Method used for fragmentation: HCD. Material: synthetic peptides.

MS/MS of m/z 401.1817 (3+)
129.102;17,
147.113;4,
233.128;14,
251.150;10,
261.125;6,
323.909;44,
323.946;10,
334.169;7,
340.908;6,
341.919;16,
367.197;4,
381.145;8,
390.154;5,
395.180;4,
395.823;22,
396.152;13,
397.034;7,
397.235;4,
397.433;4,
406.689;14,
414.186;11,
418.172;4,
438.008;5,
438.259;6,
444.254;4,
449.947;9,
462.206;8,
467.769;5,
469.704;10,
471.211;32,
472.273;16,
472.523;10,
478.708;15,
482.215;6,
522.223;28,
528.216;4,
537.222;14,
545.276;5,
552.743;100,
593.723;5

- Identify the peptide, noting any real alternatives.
  PYEC(+57.02)REYGK (prob. 98%)

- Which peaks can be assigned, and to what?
  129.102 y1-H2O | 147.113 y1 | 233.128 a2 | 261.125 b2 | 367.197 y3 | 395.180 p-H2O³⁺ | 406.689 y6²⁺ | 418.172 b6²⁺ | 462.206 y7-H2O²⁺ | 471.211 y7²⁺ | 528.216 b8²⁺ | 552.743 y8²⁺